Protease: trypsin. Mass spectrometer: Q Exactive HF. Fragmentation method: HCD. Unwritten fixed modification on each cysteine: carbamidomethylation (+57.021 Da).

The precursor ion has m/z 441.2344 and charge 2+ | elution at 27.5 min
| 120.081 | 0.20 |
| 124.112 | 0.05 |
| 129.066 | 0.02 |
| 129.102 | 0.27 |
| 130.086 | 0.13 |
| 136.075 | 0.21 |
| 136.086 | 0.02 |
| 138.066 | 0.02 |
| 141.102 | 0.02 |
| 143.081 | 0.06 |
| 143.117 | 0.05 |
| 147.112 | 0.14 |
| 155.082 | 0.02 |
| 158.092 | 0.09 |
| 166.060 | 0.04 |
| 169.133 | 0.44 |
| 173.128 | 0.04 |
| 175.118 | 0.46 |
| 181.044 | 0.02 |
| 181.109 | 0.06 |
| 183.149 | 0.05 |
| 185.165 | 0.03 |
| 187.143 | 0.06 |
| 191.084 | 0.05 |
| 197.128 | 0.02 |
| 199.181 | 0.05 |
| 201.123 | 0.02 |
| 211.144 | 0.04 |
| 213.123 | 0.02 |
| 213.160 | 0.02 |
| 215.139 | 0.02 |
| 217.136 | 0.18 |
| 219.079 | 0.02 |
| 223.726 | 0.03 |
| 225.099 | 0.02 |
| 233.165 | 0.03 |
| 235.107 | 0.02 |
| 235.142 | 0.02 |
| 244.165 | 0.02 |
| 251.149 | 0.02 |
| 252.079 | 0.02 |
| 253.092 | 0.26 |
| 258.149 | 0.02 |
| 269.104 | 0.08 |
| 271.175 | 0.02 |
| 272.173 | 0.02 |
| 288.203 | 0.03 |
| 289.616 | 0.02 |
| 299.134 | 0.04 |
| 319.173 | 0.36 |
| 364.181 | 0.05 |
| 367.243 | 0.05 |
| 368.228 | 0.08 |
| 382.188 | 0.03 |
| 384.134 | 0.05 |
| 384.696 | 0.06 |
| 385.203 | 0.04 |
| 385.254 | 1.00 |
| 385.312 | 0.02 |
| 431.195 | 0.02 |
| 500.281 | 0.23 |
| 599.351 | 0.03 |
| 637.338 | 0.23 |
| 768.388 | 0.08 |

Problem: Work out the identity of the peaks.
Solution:
y1 +R 175.118
y2 +L 288.203
y3 +P 385.254
y4 +D 500.281
y5 +H 637.338
y5^2+ 319.173
y6 +M 768.388
y6^2+ 384.696
b3 +LMH 382.188
y1-17 158.092
y2-17 271.175
y3-18 367.243
y3-17 368.228
b3-18 364.181
a2 217.136
int PL-28 183.149
int PL 211.144
int HD-28 225.099
int HD 253.092
int MH 269.104
int MHD 384.134

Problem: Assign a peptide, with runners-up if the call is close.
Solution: LMHDPLR (confidence 0.99)

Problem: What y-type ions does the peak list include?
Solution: y1, y2, y3, y4, y5 and y6.